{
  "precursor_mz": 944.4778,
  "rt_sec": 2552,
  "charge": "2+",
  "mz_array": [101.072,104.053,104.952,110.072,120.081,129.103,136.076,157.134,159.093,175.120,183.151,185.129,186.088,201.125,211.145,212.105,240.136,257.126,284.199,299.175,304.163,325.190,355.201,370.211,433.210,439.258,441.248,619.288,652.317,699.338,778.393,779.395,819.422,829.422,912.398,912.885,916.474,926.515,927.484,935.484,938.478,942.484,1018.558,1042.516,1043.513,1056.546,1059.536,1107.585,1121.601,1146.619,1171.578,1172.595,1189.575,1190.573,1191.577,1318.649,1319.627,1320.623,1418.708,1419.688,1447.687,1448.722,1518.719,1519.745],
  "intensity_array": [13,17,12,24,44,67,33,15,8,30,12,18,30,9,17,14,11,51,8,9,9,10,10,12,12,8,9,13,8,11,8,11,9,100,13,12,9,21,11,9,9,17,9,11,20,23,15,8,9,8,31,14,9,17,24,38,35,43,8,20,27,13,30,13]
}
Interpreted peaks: 829.422 -> y6 | 257.126 -> b3 | 120.081 -> imm(F) | 1318.649 -> y10 | 1171.578 -> y9 | 175.120 -> y1 | 1518.719 -> y12 | 186.088 -> b2 | 1447.687 -> y11 | 1056.546 -> y8 | 619.288 -> y4 | 370.211 -> b4 | 433.210 -> y3 | 325.190 -> internal-NIP | 304.163 -> y2 | 441.248 -> b5 | 299.175 -> internal-NAL | 159.093 -> imm(W)
Candidates, best first: {"ANALAEFDNIPLWEER": "good, 90%"}
Modified residues: none
Theoretical neutral mass: 1886.9163 Da
Error: +13.1 ppm
Cleavages seen: 12 of 15
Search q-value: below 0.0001
Source protein: Adenylosuccinate lyase (purB, Q6LYM0)
Residues: 299-314
Precursor neutral mass: 1886.941 Da
Stretches of unproven order: A1-N2, N9-I10, P11-L12

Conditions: Organisms in this study: Nitratidesulfovibrio vulgaris str. Hildenborough and Methanococcus maripaludis S2. Experimental condition: material: whole cells; medium: CCMA medium, anaerobic, 37 °C; time: stationary phase. The peptides result from digestion with trypsin. Tandem mass spectra were obtained on Orbitrap Exploris 480 by means of HCD fragmentation.